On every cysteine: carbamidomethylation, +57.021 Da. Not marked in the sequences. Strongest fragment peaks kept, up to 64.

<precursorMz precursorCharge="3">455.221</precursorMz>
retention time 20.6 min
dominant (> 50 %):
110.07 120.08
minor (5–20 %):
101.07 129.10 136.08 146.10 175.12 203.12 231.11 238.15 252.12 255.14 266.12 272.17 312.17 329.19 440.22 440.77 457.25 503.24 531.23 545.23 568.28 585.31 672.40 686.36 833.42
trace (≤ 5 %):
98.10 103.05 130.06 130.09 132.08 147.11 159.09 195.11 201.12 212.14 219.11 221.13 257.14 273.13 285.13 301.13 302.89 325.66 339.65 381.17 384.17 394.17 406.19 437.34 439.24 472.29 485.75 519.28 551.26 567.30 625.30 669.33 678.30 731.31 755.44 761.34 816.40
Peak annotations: y1 (175.12) | y2 (272.17) | y3 (329.19) | y4 (457.25) | y5 (585.31) | y6 (686.36) | y7 (833.42) | y8++ (485.75) | b2 (231.11) | b3 (394.17) | b4 (531.23) | b4++ (266.12) | b5 (678.30) | b5++ (339.65) | y2-NH3 (255.14) | y3-NH3 (312.17) | y4-H2O (439.24) | y4-NH3 (440.22) | y5-NH3 (568.28) | y6-NH3 (669.33) | y7-NH3 (816.40) | b6-H2O (761.34) | b6-H2O++ (381.17) | a1 (146.10) | a2 (203.12) | a4 (503.24) | int HF-CO (257.14) | int YH-CO (273.13) | int HF (285.13) | int YH (301.13) | Imm-Q (101.07) | Imm-H (110.07) | Imm-F (120.08) | Imm-Y (136.08)
Assignment: (+26)-FGYHFTQQGPR
Confidence: very likely
PTMs: an acetaldehyde adduct on the N-terminus | Calculated monoisotopic mass: 1362.6469 Da | Bonds covered: 9 of 10 | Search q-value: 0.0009 | Order not fixed by the main ion series: F1-G2

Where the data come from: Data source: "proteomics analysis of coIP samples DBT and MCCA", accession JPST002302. Taxon: Mus musculus. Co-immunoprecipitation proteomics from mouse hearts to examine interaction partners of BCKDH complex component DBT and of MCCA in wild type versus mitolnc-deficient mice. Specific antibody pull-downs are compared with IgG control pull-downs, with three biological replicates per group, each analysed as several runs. Sample conditions: genotype: wild type; treatment: anti-MCCA antibody pull-down. The digesting enzyme was trypsin. Run on Q Exactive, fragmented with HCD.